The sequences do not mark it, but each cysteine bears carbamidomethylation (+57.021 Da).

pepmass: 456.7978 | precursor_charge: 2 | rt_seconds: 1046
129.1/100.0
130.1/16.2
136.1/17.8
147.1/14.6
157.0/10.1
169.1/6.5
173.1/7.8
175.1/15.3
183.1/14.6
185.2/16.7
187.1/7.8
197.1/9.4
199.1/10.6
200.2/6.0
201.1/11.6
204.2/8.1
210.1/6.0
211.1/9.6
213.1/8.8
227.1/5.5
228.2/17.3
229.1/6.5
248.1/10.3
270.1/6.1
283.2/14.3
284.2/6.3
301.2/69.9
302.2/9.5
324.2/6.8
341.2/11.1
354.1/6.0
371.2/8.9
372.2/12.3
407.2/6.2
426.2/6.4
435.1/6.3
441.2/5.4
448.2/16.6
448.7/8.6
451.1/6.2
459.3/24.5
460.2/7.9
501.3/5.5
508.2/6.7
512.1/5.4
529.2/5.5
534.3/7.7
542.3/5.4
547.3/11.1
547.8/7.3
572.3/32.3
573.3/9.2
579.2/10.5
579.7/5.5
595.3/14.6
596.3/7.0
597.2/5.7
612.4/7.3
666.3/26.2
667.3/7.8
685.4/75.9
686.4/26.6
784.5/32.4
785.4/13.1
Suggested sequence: KVIISAPGK, very strong, 99%
Modified residues: none | Monoisotopic mass: 911.5804 Da | Error: +0.7 ppm | Matched intensity: 58% | Bond coverage: 8 of 8 | Precursor neutral mass: 911.581 Da
Annotation: 129.1: y1-H2O; 147.1: y1; 204.2: y2; 210.1: b2-H2O; 211.1: b2-NH3; 228.2: b2; 283.2: y3-H2O; 301.2: y3; 324.2: b3-NH3; 341.2: b3; 372.2: y4; 441.2: y5-H2O; 459.3: y5; 460.2: y5 iso1; 572.3: y6; 573.3: y6 iso1; 595.3: b6-NH3; 596.3: b6-NH3 iso1; 612.4: b6; 685.4: y7; 686.4: y7 iso1; 784.5: y8; 785.4: y8 iso1

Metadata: Recorded for this sample: organism: marine plankton community; material: filtered near-surface seawater particles. Cleaved with trypsin. Which instrument? Orbitrap Fusion. Expect fragment mass errors of up to 0.5 m/z.